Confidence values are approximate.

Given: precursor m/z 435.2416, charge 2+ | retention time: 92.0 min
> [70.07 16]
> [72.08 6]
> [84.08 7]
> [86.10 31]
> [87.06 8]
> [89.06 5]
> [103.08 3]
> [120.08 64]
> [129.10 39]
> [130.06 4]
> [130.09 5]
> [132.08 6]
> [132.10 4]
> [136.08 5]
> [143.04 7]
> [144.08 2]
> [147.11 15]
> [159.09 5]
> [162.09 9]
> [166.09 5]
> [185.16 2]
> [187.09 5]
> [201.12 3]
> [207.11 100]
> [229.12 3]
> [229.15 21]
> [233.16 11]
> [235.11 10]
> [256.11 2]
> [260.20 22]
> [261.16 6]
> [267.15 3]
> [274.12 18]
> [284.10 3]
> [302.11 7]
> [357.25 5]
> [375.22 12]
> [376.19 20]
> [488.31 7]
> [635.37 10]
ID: SFFIDLK - high, 99%
Modified residues: none
Monoisotopic mass: 868.4695 Da
Bond coverage: 5 of 6
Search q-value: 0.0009
Observed mass: 868.469 Da
Order taken from the database: S1-F2
Fragment matches:
- imm. K-NH3, 84.08
- imm. L/I, 86.10
- imm. F, 120.08
- y1-H2O, 129.10
- y1-NH3, 130.09
- y1, 147.11
- a2, 207.11
- internal-FI-CO, 233.16
- b2, 235.11
- y2, 260.20
- internal-FI, 261.16
- y3, 375.22
- internal-FID, 376.19
- y4, 488.31
- y5, 635.37

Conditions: The biological source of the sample is Danio rerio. Proteolysis: trypsin. The mass spectrometer used for acquisition was Q Exactive.